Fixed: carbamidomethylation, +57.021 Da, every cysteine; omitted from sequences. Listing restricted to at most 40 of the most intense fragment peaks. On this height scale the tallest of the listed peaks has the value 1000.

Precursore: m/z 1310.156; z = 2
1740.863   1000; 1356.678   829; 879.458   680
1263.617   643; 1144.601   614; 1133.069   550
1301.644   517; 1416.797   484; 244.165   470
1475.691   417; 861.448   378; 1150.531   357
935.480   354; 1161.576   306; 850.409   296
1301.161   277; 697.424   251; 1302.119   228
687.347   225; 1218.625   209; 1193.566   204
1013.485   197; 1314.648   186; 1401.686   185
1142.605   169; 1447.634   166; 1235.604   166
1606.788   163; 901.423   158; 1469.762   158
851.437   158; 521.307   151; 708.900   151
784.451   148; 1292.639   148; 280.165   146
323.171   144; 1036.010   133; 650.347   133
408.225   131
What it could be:
1) SVLSYHYYHLPDGPSGPVELNFK - 90%
Modified residues: none
Elemental formula: C123H175N29O35
Bonds covered: 8 of 22
Stretches of unproven order: S1-H6, Y8-H9, P11-D12, G13-V18, N21-K23
What each peak is:
1740.863   1000 = unknown; 1356.678   829 = y13; 879.458   680 = unknown
1263.617   643 = b10; 1144.601   614 = y11; 1133.069   550 = unknown
1301.644   517 = precursor-NH3++; 1416.797   484 = unknown; 244.165   470 = unknown
1475.691   417 = b12; 861.448   378 = unknown; 1150.531   357 = b9
935.480   354 = unknown; 1161.576   306 = unknown; 850.409   296 = b7
1301.161   277 = unknown; 697.424   251 = unknown; 1302.119   228 = unknown
687.347   225 = b6; 1218.625   209 = unknown; 1193.566   204 = unknown
1013.485   197 = unknown; 1314.648   186 = unknown; 1401.686   185 = unknown
1142.605   169 = unknown; 1447.634   166 = unknown; 1235.604   166 = unknown
1606.788   163 = unknown; 901.423   158 = unknown; 1469.762   158 = y14
851.437   158 = unknown; 521.307   151 = y4; 708.900   151 = unknown
784.451   148 = unknown; 1292.639   148 = unknown; 280.165   146 = unknown
323.171   144 = unknown; 1036.010   133 = unknown; 650.347   133 = y5
408.225   131 = y3

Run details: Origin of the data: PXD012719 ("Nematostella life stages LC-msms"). The sample originates from Nematostella vectensis. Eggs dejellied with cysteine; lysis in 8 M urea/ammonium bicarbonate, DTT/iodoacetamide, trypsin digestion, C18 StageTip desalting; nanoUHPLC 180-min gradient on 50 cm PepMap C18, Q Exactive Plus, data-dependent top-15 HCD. Proteolysis: trypsin. Frag. method: HCD.